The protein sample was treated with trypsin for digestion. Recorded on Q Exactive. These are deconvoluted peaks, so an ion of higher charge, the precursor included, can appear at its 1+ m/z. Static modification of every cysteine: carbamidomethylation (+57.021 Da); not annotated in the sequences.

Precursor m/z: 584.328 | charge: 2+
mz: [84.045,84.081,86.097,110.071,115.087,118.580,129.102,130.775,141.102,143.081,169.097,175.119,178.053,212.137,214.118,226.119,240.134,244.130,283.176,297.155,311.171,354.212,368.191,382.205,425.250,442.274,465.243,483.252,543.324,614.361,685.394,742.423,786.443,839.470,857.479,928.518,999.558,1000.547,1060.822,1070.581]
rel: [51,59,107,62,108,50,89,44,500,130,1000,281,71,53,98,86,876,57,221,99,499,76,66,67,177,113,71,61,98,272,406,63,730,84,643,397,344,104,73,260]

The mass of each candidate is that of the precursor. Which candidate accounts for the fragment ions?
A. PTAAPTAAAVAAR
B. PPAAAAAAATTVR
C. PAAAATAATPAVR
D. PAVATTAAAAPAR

Chosen: C (PAAAATAATPAVR).

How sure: firm, 99%
Annotated peaks: 115.087 -> int AA-CO | 141.102 -> a2 | 143.081 -> int AA | 169.097 -> b2 | 175.119 -> y1 | 212.137 -> a3 | 214.118 -> int AAA | 226.119 -> int AAT-H2O | 240.134 -> b3 | 244.130 -> int AAT | 283.176 -> a4 | 311.171 -> b4 | 354.212 -> a5 | 382.205 -> b5 | 425.250 -> y4-NH3 | 442.274 -> y4 | 465.243 -> b6-H2O | 483.252 -> b6 | 543.324 -> y5 | 614.361 -> y6 | 685.394 -> y7 | 786.443 -> y8 | 839.470 -> y9-H2O | 857.479 -> y9 | 928.518 -> y10 | 999.558 -> y11 | 1070.581 -> y12